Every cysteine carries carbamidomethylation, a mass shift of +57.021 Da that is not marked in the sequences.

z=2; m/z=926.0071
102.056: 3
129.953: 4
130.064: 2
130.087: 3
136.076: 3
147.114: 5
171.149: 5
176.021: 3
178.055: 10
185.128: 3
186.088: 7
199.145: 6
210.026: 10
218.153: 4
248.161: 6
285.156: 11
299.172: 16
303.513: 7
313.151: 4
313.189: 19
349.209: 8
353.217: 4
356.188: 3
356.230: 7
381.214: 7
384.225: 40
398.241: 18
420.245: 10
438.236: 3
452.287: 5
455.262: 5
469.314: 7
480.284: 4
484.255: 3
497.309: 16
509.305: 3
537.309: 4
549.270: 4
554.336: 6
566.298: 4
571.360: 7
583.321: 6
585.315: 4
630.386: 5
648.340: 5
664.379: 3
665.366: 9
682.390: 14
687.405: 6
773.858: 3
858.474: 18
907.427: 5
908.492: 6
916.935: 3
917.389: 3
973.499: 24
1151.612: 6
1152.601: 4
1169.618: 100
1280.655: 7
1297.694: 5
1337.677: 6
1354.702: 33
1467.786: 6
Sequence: VVNALGQPVDGNGPIATTK - 0.99
Chemical formula: C80H135N23O27
Theoretical neutral mass: 1849.9898 Da
Backbone bonds with an ion: 14 of 18
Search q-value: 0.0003
Measured neutral mass: 1850.000 Da
What each peak is:
y12: 1169.618
b4: 384.225
y14: 1354.702
y10: 973.499
b3: 313.189
int(VNAL): 398.241
y9: 858.474
int(NAL): 299.172
b5: 497.309
b7: 682.390
int(VNA): 285.156
y4: 420.245
b7-NH3: 665.366
y3: 349.209
a4: 356.230
int(NA): 186.088
y13-NH3: 1280.655
a5: 469.314
b2: 199.145
b6: 554.336
y12-H2O: 1151.612
y14-NH3: 1337.677
y15: 1467.786
y7: 687.405
y2: 248.161
a2: 171.149
y6: 630.386
y1: 147.114
y12-NH3: 1152.601
b5-NH3: 480.284
y12(2+): 585.315
b6-NH3: 537.309
b7-H2O: 664.379
int(AL): 185.128
y1-NH3: 130.087

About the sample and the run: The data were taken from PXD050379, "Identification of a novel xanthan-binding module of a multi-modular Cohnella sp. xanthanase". Organism(s): Cohnella sp. Cleaved with trypsin. Spectra from Q Exactive HF, fragmentation method HCD.